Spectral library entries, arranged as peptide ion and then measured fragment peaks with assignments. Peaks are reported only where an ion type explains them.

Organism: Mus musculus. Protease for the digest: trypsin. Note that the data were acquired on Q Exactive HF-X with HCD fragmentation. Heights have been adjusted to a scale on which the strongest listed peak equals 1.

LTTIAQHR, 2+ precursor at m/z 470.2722
74.060, 0.082 <imm. T>
84.045, 0.127 <imm. Q-NH3>
86.097, 1.000 <imm. L/I>
101.071, 0.084 <imm. Q>
110.071, 0.593 <imm. H>
112.087, 0.584 <imm. R-NH3>
157.108, 0.435 <y(1)-H2O>
175.119, 0.387 <y(1)>
187.144, 0.781 <a(2)>
197.128, 0.292 <b(2)-H2O>
215.139, 0.348 <b(2)>
298.176, 0.268 <b(3)-H2O>
312.176, 0.111 <y(2)>
354.200, 0.259 <y(6)-H2O(2+)>
363.206, 0.149 <y(6)(2+)>
413.729, 0.166 <y(7)(2+)>
440.235, 0.234 <y(3)>
511.274, 0.793 <y(4)>
624.354, 0.225 <y(5)>
725.400, 0.417 <y(6)>
How sure: very high, 99%